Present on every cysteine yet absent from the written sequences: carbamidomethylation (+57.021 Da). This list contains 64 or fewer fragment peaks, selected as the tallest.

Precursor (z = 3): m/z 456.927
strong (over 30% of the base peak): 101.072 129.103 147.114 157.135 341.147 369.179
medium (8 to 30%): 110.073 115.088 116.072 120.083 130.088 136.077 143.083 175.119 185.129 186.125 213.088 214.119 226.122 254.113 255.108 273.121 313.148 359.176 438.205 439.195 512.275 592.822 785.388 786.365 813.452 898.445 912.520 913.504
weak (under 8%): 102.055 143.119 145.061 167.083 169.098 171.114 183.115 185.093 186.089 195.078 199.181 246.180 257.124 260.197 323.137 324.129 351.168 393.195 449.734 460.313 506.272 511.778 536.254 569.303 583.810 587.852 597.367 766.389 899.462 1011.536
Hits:
1. AIGSQVSEHSIIK (prob. 99%)
PTMs: none; Calculated monoisotopic mass: 1367.7409 Da; Cleavages seen: 7 of 12; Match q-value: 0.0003; Protein match: DNA replication licensing factor MCM5 (MCM5, P33992); Position in protein: 684-696; Protein's organism: Homo sapiens; Precursor neutral mass: 1367.759 Da; Cleavage: one end was not made by the enzyme
Peak labels:
m/z 157.14: a(2)
m/z 101.07: Imm-Q
m/z 129.10: y(1)-H2O
m/z 147.11: y(1)
m/z 813.45: y(7)
m/z 912.52: y(8)
m/z 185.13: b(2)
m/z 130.09: y(1)-NH3
m/z 110.07: Imm-H
m/z 592.82: y(11)++
m/z 255.11: GSQ-H2O internal
m/z 273.12: GSQ internal
m/z 512.28: y(9)-NH3++
m/z 260.20: y(2)
m/z 102.06: Imm-E
m/z 597.37: y(5)
m/z 511.78: y(9)-H2O++
m/z 460.31: y(4)
m/z 583.81: y(11)-H2O++

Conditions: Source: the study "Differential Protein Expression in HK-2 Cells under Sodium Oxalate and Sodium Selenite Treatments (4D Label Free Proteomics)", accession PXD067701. Sample species: Homo sapiens. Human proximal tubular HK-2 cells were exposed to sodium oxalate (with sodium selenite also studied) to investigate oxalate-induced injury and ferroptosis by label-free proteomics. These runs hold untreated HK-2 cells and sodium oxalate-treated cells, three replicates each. Urea lysis, FASP trypsin digestion; nanoLC (EASY nLC 1200, 30 cm C18, 150 min gradient) on Q Exactive HF-X, data-dependent acquisition, HCD top 60. Cleavage enzyme: trypsin. The fragmentation method was HCD.